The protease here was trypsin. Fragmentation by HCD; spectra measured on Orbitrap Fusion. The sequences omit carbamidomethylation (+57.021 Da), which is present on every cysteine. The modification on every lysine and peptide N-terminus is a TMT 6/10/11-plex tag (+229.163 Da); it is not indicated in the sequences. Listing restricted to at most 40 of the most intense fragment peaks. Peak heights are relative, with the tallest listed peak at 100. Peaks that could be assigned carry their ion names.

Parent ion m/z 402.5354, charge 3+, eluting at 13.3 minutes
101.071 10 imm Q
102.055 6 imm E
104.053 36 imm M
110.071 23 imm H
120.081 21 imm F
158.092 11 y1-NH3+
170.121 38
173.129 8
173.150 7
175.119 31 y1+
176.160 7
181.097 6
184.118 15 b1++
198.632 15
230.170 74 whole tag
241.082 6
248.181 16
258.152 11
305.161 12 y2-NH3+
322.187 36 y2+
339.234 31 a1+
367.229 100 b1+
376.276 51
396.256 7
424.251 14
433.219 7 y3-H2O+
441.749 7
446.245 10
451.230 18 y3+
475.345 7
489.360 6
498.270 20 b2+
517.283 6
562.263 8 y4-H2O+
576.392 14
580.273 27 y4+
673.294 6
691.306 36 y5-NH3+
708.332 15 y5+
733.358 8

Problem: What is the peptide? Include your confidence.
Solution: HMQEEFR 99%

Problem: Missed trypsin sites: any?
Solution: None present.

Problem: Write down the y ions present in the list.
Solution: y1, y2, y3, y4 and y5.

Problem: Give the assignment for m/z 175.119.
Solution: The ion observed at m/z 175.119 is y1+. It represents the last residue (R), charge 1+.